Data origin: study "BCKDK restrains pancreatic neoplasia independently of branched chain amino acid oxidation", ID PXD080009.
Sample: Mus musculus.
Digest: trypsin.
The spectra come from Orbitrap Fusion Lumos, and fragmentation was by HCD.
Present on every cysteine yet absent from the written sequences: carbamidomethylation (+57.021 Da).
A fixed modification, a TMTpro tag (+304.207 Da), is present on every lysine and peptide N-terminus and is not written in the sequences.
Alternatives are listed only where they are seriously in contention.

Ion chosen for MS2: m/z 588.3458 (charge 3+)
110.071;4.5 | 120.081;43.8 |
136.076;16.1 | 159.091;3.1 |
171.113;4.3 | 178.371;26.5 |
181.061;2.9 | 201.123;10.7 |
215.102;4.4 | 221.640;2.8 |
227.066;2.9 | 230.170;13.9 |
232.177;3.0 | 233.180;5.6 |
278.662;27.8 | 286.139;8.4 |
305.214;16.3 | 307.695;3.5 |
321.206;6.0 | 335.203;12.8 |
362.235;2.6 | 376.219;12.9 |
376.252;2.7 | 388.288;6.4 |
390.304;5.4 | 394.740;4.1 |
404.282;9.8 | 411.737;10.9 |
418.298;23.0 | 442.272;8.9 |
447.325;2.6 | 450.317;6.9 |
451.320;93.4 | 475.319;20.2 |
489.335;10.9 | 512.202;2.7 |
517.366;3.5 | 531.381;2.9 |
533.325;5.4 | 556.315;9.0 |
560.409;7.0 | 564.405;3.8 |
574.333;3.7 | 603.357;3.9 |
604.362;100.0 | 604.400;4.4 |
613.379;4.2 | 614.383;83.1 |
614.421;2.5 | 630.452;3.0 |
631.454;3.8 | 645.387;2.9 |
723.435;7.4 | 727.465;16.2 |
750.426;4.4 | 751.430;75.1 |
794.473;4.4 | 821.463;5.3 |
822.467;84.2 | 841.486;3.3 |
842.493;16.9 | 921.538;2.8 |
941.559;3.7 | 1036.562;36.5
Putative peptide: IADFAVDLYK
Reliability: 99%
Modified residues: only the fixed ones; Molecular formula: C71[13C]14H133N13[15N]4O22; Monoisotopic mass: 1762.0162 Da; Bonds covered: 9 of 9; Protein match: Serpin I2 (Serpini2, Q9JK88)
Peak assignments: 604.362 [b3], 451.320 [y1], 822.467 [b5], 614.383 [y2], 751.430 [b4], 120.081 [imm. F], 1036.562 [b7], 418.298 [b1], 842.493 [y4], 305.214 [tag ion], 727.465 [y3], 136.076 [imm. Y], 489.335 [b2], 286.139 [internal AVD], 723.435 [a4], 390.304 [a1], 794.473 [a5], 215.102 [internal VD], 171.113 [internal AV], 941.559 [y5], 307.695 [y2++], 921.538 [b6]